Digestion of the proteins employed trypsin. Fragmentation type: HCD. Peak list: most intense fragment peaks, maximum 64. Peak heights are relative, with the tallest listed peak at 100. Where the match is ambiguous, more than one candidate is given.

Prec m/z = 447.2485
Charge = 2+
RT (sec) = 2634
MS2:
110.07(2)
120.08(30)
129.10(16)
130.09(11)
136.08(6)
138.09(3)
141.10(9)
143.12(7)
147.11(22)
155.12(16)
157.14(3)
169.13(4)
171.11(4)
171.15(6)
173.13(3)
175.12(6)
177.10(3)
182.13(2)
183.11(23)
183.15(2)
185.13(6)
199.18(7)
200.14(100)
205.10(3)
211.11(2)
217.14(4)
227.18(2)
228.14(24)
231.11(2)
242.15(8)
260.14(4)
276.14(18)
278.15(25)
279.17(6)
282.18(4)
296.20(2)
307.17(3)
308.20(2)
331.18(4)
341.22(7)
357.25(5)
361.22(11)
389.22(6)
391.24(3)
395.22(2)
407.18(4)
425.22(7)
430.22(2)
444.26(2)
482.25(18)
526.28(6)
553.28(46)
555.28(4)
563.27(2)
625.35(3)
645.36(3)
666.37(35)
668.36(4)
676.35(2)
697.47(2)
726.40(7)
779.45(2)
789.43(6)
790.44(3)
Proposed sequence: NLIAGFMK [99%]
Elemental formula: C41H68N10O10S | Theoretical neutral mass: 892.4841 Da | Precursor error: -1.8 ppm | Bonds covered: 7 of 7 | Order not fixed by the main ion series: none
Peak labels: Imm-F = 120.08; y1-H2O = 129.10; y1-NH3 = 130.09; y1 = 147.11; int(IA-CO) = 157.14; int(GF-CO) = 177.10; int(IA) = 185.13; int(LI-CO) = 199.18; a2 = 200.14; int(GF) = 205.10; b2-NH3 = 211.11; int(LI) = 227.18; b2 = 228.14; int(IAG) = 242.15; y2-H2O = 260.14; int(AGF) = 276.14; y2 = 278.15; b3 = 341.22; int(IAGF) = 389.22; int(AGFM) = 407.18; y3 = 425.22; y4 = 482.25; y5 = 553.28; y6 = 666.37; y7 = 779.45